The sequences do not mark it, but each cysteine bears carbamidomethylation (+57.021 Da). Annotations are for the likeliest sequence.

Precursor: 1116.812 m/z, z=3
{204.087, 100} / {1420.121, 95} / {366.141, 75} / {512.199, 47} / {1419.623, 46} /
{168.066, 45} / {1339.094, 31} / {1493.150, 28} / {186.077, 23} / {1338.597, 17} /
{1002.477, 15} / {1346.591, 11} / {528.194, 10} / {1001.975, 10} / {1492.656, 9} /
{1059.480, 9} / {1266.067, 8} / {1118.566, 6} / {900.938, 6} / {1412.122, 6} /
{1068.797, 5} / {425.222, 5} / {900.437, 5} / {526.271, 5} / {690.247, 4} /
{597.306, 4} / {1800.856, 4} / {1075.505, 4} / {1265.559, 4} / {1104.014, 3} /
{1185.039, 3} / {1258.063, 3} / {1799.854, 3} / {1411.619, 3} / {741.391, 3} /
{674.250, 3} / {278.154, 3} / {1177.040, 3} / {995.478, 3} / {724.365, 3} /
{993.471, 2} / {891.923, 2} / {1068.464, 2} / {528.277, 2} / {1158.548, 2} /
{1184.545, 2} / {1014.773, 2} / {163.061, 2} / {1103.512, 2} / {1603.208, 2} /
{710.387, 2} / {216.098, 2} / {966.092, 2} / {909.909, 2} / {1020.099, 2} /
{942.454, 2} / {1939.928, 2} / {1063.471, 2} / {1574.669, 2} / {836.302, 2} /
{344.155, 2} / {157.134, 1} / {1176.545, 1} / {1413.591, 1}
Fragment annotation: 278.154 = y2 +MK, 425.222 = y3 +F, 526.271 = y4 +T, 597.306 = y5 +A, 710.387 = y6 +L, 1059.480 = y9 +SM(+15.99)D, 1158.548 = y10 +V, 528.277 = b5, 741.391 = b7 +NV, 724.365 = b7-NH3, 157.134 = a2, 168.066 = oxonium HexNAc-2H2O, 186.077 = oxonium HexNAc-H2O, 204.087 = oxonium HexNAc, 366.141 = oxonium HexHexNAc, 528.194 = oxonium Hex2HexNAc, 900.437 = Y0++, 1001.975 = Y1++, 1103.512 = Y2++, 1184.545 = Y3++, 1265.559 = Y4++, 1346.591 = Y5++, 1799.854 = Y0, 216.098 = internal SQ, 344.155 = internal SQQ, 900.938 = Y0++ isotope, 1002.477 = Y1++ isotope, 1104.014 = Y2++ isotope, 1185.039 = Y3++ isotope, 1266.067 = Y4++ isotope, 1800.856 = Y0 isotope
Assignment: ALSQQNVSM(+15.99)DLATFMK plus an N-glycan near 1549 Da; its composition is open
Probability: 0.90
Other contenders: none close

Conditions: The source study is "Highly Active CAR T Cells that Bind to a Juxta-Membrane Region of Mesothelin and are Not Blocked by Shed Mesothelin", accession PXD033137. The sample originates from Homo sapiens. Recorded for this sample: extract: anti-MSLN affinity-purified shed MSLN, trypsin digest; fraction: pooled fractions. Proteolysis: trypsin. Source instrument: Orbitrap Fusion.